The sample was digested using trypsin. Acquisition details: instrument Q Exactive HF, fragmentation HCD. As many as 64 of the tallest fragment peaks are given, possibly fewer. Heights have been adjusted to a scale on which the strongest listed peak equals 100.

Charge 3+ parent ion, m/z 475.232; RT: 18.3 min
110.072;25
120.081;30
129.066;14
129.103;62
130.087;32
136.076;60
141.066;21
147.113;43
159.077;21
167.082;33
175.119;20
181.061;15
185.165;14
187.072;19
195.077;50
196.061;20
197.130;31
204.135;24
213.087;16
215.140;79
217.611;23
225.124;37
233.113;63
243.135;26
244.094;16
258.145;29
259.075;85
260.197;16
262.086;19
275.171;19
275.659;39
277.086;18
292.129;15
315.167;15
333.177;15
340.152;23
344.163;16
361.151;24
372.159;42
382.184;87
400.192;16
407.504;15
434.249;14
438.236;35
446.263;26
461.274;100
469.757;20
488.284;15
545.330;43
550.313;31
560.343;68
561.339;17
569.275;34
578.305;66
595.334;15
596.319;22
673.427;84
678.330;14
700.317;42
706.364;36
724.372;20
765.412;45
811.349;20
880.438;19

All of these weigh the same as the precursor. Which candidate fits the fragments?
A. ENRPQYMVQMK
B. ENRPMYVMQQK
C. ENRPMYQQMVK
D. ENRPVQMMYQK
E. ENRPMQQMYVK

D, that is, ENRPVQMMYQK. Matching the b and y ions to the spectrum gives 3 for A, 4 for B, 3 for C, 9 for D and 3 for E.

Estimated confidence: 0.99
Peaks accounted for: y1+ 147.113 | y2+ 275.171 | y3+ 438.236 | y4+ 569.275 | y5+ 700.317 | b2+ 244.094 | b3+ 400.192 | b5+ 596.319 | b6+ 724.372 | y1-H2O+ 129.103 | y1-NH3+ 130.087 | y2-NH3+ 258.145 | y6-NH3+ 811.349 | b3-H2O+ 382.184 | b5-H2O+ 578.305 | b6-H2O+ 706.364 | imm(Y) 136.076